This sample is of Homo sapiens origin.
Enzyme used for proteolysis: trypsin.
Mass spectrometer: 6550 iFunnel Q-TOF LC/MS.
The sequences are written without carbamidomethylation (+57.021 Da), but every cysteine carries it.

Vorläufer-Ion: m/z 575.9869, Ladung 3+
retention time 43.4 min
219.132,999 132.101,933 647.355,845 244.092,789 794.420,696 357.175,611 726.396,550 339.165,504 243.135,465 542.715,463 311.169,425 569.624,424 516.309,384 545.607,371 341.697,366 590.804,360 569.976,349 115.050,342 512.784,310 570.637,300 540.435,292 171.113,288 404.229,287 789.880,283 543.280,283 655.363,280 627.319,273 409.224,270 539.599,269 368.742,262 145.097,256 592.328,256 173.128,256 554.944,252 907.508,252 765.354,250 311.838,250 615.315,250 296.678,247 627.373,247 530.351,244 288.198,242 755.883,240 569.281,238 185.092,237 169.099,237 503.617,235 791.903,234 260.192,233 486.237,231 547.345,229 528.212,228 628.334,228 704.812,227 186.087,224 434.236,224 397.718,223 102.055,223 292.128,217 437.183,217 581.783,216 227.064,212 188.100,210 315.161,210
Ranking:
1. IEIEAVAIQGPLTTASL - 90%
Calculated monoisotopic mass: 1724.9560 Da
Protein: 2-iminobutanoate/2-iminopropanoate deaminase (RIDA, P52758)
Protein's organism: Homo sapiens
Neutral mass: 1724.939 Da
Order not shown by the fragments: I1-E2, I3-V6, I8-A15
Peak annotations:
Imm-E: 102.055
y1+: 132.101
y2+: 219.132
b2+: 243.135
a6+: 627.373
b6+: 655.363
b7+: 726.396